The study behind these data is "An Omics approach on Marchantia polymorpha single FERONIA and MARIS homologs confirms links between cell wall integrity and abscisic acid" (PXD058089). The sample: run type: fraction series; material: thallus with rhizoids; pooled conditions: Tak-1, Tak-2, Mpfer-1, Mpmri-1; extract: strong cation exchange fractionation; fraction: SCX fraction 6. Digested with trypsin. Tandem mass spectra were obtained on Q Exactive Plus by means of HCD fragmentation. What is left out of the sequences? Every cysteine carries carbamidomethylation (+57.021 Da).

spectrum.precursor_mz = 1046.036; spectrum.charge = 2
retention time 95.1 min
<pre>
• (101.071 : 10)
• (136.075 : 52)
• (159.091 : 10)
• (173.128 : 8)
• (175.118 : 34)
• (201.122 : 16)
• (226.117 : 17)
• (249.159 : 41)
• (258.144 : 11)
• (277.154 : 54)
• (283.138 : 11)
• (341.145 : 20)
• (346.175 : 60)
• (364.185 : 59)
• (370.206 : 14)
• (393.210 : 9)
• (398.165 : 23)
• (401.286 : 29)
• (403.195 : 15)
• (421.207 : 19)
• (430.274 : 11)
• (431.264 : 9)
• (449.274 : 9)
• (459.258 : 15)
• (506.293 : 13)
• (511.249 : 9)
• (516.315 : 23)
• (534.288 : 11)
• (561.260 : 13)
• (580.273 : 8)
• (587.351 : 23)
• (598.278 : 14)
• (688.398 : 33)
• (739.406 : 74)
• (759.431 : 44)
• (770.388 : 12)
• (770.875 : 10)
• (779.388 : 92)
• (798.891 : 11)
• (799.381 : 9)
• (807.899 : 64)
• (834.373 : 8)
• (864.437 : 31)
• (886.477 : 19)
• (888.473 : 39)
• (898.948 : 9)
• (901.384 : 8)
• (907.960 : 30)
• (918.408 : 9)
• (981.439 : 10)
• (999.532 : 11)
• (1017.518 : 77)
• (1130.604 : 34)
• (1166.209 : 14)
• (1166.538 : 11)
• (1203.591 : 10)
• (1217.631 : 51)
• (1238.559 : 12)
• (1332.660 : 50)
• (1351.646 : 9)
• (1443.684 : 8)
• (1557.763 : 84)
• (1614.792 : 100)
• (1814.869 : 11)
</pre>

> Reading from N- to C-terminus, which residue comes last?
Arginine, written R.

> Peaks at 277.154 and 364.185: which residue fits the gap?
The step is 87.031; serine (S) has residue mass 87.032 and matches it.

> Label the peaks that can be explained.
175.12 y1 +R, 401.29 y3 +LL, 516.32 y4 +D, 587.35 y5 +A, 688.40 y6 +T, 759.43 y7 +A, 888.47 y8 +E, 1017.52 y9 +E, 1130.60 y10 +I, 1217.63 y11 +S, 1332.66 y12 +D, 1557.76 y14 +PQ, 779.39 y14^2, 1614.79 y15 +G, 807.90 y15^2, 864.44 y16^2 +L, 907.96 y17^2 +S, 277.15 b2 +YL, 364.19 b3 +S, 534.29 b5 +LG, 1203.59 b11, 1443.68 y13-17, 770.39 y14-18^2, 770.88 y14-17^2, 798.89 y15-18^2, 799.38 y15-17^2, 898.95 y17-18^2, 346.18 b3-18, 459.26 b4-18, 249.16 a2, 506.29 a5, 173.13 internal LS-28, 201.12 internal LS, 226.12 internal PQ, 258.14 internal SLG, 283.14 internal GPQ, 341.15 internal PQD, 398.17 internal GPQD, 101.07 Q immonium, 136.08 Y immonium

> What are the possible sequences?
YLSLGPQDSIEEATADLLR, secure, 99%

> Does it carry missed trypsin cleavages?
None present.